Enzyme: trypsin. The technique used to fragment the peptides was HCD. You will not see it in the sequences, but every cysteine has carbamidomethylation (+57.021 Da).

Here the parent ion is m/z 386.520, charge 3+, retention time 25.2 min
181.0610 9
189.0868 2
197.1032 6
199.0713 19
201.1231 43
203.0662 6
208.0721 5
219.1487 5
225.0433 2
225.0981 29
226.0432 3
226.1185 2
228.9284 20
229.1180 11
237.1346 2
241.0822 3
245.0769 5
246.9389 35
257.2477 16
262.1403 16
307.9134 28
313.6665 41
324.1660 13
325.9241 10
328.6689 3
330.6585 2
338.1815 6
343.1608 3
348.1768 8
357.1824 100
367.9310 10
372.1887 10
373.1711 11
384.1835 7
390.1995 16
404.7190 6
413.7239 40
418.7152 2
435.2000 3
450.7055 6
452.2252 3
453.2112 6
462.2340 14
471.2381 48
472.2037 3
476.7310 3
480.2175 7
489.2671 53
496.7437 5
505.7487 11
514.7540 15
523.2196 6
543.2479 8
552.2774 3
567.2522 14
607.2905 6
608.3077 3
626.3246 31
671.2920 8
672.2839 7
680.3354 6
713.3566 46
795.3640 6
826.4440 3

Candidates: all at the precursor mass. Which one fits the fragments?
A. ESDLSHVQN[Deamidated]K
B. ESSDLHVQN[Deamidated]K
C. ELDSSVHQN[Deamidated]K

Which one? A, ESDLSHVQN[Deamidated]K. b and y ions matched: 11 for A, 7 for B and 7 for C.

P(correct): 0.98
Fragment matches: y2 = 262.1403, y3 = 390.1995, y4 = 489.2671, y5 = 626.3246, y5 2+ = 313.6665, y6 = 713.3566, y6 2+ = 357.1824, y7 = 826.4440, y7 2+ = 413.7239, y8 2+ = 471.2381, y9 2+ = 514.7540, y3-H2O = 372.1887, y3-NH3 = 373.1711, y6-H2O 2+ = 348.1768, y7-H2O 2+ = 404.7190, y8-H2O 2+ = 462.2340, y9-H2O 2+ = 505.7487, b2-H2O = 199.0713, a2 = 189.0868, internal SH-CO = 197.1032, internal LS = 201.1231, internal SD = 203.0662, internal SH = 225.0981, internal DL = 229.1180, internal HV = 237.1346, internal SHV = 324.1660, internal LSH = 338.1815, internal VQN[Deamidated] = 343.1608, internal SHVQ = 452.2252, internal DLSH = 453.2112, internal HVQN[Deamidated] = 480.2175